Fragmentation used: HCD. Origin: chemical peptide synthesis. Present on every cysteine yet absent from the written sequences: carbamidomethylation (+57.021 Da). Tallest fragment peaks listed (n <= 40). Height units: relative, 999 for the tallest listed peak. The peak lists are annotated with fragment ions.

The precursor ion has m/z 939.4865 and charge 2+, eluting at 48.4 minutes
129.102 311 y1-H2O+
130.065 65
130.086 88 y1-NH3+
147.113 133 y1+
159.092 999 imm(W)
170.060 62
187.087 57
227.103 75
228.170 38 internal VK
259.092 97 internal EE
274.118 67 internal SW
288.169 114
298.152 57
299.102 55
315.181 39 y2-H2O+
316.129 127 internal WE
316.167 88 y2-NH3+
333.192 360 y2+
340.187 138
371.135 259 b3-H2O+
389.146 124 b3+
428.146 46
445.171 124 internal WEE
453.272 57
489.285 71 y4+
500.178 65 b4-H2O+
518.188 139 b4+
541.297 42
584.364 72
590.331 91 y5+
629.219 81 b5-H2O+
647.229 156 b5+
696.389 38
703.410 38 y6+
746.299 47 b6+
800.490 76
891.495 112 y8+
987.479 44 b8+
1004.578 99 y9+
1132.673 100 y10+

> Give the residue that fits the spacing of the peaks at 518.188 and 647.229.
The spacing comes out at 129.041. That corresponds to glutamate (E), residue mass 129.043.

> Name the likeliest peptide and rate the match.
DSWEEVKLSTLTGVWK (confident)

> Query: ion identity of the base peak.
What appears at m/z 159.092 is imm(W), namely the immonium ion of tryptophan.

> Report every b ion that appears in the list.
b3, b4, b5, b6 and b8.